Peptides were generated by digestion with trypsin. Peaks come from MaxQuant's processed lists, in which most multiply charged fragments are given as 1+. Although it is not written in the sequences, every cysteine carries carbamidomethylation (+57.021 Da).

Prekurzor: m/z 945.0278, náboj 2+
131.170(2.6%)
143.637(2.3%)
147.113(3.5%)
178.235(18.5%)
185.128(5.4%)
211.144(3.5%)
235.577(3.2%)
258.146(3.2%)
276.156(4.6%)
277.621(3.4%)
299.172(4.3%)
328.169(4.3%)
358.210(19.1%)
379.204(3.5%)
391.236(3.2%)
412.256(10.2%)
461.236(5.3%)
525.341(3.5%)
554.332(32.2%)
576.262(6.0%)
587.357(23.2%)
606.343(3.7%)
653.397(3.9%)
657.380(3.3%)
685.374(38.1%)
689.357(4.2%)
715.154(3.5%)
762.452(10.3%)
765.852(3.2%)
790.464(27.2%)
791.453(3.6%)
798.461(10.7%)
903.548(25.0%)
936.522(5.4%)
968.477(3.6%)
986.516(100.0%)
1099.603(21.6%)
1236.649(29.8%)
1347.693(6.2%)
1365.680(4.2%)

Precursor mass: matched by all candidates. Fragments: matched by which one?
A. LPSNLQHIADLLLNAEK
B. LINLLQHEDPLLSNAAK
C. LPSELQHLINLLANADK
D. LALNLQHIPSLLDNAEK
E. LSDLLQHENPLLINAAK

D = LALNLQHIPSLLDNAEK. Matching b and y ions: 4 for A, 1 for B, 2 for C, 14 for D and 1 for E.

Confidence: 0.98
Matched peaks: y1 147.113; b2 185.128; internal IP 211.144; y2-H2O 258.146; y2 276.156; internal ALN 299.172; b4 412.256; y4 461.236; b5 525.341; y5 576.262; b6 653.397; y6 689.357; b7 790.464; b15-H2O(2+) 798.461; b8 903.548; parent-NH3(2+) 936.522; y9 986.516; y10 1099.603; y11 1236.649; y12-NH3 1347.693